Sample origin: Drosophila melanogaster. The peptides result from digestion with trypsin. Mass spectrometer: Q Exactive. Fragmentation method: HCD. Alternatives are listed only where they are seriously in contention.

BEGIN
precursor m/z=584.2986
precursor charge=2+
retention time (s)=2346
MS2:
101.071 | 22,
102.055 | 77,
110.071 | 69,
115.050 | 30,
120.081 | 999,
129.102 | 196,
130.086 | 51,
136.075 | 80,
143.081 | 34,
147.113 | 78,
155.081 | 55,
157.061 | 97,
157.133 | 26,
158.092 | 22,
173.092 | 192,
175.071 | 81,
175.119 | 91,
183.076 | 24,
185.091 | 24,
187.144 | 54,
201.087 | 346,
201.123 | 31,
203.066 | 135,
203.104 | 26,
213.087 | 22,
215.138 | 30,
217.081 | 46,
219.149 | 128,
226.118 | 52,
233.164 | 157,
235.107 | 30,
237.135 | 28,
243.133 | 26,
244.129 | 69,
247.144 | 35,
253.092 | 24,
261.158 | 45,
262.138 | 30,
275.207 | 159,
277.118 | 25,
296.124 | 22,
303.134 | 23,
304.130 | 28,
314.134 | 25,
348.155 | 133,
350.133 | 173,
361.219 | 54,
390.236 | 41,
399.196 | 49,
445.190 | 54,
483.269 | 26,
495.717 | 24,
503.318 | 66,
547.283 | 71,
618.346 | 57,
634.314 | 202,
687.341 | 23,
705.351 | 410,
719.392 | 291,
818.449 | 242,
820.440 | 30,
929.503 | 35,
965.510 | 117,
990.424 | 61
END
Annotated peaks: imm(F) at 120.081; y6 at 719.392; y1-H2O at 129.102; b3 at 350.133; y2 at 275.207; b2 at 203.066; a2 at 175.071; y1 at 147.113; y4 at 503.318; y5 at 618.346; int. TDLD at 445.190; y1-NH3 at 130.086; y3 at 390.236; y8++ at 483.269
Leading candidate: SDFVTDLDKK
Conf.: almost certain
Lower-ranked matches: n/a
Modified residues: none | Formula: C51H82N12O19 | Calculated monoisotopic mass: 1166.5819 Da | Intensity explained: 40% | Cleavages seen: 8 of 9 | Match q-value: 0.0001 | Taxon: Drosophila melanogaster